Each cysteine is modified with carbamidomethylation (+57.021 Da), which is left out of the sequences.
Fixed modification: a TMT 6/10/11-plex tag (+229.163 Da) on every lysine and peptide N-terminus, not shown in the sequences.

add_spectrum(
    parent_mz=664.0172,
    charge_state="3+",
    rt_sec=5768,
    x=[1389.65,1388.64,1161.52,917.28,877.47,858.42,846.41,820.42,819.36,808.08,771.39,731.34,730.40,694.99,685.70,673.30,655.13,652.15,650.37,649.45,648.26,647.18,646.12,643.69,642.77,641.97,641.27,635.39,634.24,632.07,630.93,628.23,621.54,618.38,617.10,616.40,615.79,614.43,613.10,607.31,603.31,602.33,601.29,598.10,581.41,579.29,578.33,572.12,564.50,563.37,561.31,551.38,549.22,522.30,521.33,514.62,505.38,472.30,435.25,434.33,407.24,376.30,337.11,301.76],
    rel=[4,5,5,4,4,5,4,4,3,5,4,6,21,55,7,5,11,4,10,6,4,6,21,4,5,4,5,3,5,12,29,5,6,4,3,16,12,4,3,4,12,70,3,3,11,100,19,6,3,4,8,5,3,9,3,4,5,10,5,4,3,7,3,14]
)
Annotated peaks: {"376.30": "y1 +K", "505.38": "y2 +E", "602.33": "y3 +P", "301.76": "y3++", "673.30": "y4 +A", "730.40": "y5 +G", "472.30": "b2 +EL", "771.39": "b5 +PDS", "858.42": "b6 +S", "1161.52": "b9 +STD", "581.41": "b9++", "630.93": "b10++ +V", "1388.64": "b12 +GA", "694.99": "b12++", "551.38": "b3-H2O", "650.37": "b11-H2O++", "603.31": "y3 13C", "731.34": "y5 13C", "1389.65": "b12 13C"}
ID: ELPDSSSTDVGAPEK (99%)
Mods: only the fixed ones
Precursor error: -0.5 ppm
Cleavages seen: 9 of 14
Protein match: A-kinase anchor protein 13 (Akap13, E9Q394)
Position in protein: 463-477
Stretches of unproven order: E1-L2, P3-S5, S7-D9

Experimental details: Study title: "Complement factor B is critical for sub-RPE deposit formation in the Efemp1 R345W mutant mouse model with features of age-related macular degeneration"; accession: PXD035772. Sample species: Mus musculus. Protease for the digest: trypsin. Peptides were fragmented with CID and the spectra were recorded on Orbitrap Fusion Lumos. MS2 resolution: low (0.5 m/z tolerance).